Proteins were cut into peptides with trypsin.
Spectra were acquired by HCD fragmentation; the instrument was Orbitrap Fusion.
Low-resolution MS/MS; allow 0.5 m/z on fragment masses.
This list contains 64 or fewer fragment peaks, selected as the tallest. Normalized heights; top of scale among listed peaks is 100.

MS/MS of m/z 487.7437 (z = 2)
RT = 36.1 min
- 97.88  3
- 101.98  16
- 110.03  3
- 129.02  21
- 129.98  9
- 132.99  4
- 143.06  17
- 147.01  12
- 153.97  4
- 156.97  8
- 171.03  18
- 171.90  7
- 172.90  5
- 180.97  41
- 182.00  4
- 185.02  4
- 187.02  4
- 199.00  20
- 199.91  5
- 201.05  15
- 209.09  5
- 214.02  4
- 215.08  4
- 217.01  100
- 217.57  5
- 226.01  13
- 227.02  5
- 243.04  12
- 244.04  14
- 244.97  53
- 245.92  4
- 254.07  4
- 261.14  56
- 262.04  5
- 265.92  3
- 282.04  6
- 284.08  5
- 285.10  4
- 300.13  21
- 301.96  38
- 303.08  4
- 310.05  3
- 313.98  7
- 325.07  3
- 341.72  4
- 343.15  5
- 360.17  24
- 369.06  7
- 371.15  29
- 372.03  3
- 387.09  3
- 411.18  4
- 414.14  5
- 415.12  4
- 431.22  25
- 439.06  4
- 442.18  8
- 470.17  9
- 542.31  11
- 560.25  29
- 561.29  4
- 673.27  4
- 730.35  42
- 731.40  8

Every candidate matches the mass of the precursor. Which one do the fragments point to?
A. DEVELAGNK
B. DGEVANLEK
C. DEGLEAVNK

C
Match counts for b and y ions: 4 for A, 4 for B and 10 for C.

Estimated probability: 0.99
Explained peaks: 129.02 y1-H2O, 147.01 y1, 217.01 a2, 243.04 y2-H2O, 244.04 y2-NH3, 244.97 b2, 261.14 y2, 284.08 b3-H2O, 301.96 b3, 343.15 y3-NH3, 360.17 y3, 387.09 a4, 414.14 y4-NH3, 431.22 y4, 542.31 y5-H2O, 560.25 y5, 561.29 y5 isotope, 673.27 y6, 730.35 y7, 731.40 y7 isotope